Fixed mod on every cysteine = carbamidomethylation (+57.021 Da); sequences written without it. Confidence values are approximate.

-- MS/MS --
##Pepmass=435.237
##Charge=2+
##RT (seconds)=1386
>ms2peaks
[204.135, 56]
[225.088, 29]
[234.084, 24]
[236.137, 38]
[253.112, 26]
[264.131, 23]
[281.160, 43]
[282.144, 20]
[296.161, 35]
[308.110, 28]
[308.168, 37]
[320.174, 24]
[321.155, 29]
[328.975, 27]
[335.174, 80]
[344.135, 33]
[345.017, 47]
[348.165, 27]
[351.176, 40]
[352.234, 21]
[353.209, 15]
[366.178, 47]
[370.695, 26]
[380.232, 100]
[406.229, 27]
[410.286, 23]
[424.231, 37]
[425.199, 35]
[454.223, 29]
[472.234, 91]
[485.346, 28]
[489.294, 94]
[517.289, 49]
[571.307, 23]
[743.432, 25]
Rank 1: QGLVHMGK
Estimated probability: 99%
Close rivals: none close
Formula: C37H64N12O10S | Calculated monoisotopic mass: 868.4589 Da | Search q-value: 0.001 | Source protein: 26S proteasome non-ATPase regulatory subunit 2 homolog A (RPN1A, Q9SIV2)
Peak identities: y2 204.135; b3-H2O 281.160; b3-NH3 282.144; y3 335.174; b4-H2O 380.232; int. VHMG 425.199; y4-H2O 454.223; y4 472.234; b5-H2O 517.289; y5 571.307

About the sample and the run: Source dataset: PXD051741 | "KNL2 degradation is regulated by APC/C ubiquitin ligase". Material from Arabidopsis thaliana was analysed. Sample conditions: extract: IgG bead affinity purification, in-gel tryptic digest. Enzyme: trypsin. Mass spectrometer used: maXis.